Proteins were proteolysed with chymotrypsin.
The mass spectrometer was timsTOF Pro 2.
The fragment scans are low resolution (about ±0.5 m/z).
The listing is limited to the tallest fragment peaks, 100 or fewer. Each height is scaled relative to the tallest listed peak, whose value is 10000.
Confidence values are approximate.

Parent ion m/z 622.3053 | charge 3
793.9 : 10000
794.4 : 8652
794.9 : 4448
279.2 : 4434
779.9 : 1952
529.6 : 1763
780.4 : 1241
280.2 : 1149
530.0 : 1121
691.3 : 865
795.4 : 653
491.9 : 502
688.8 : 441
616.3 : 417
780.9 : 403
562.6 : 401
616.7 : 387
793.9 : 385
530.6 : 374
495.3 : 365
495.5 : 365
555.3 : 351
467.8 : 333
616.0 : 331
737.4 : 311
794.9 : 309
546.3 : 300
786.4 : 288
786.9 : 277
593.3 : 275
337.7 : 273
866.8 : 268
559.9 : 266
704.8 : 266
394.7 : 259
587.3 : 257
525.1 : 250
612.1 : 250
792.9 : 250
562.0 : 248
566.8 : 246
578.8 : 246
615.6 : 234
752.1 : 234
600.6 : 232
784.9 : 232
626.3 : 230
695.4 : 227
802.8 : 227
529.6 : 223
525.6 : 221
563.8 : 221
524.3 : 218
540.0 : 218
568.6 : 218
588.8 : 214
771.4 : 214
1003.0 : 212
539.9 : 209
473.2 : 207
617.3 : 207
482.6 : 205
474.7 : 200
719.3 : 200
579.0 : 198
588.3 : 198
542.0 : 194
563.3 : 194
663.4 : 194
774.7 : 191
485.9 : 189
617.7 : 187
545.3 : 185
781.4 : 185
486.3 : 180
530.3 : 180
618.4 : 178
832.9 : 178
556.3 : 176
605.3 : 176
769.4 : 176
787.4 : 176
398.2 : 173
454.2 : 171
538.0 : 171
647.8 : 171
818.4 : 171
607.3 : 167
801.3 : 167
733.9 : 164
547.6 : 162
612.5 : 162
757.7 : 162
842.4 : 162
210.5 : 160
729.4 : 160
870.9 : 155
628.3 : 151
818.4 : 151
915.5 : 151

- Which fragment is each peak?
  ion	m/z
y2	279.2
b6	691.3
b15++	793.9
b15+++	529.6

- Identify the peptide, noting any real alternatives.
  HRPGNEPSSGRNSPLPY (confident)

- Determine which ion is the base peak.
  The identity of the m/z 793.9 peak is b15++: the first 15 residues (HRPGNEPSSGRNSPL), charge 2+.

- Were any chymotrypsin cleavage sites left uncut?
  The peptide contains none.

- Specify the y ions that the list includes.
  y2.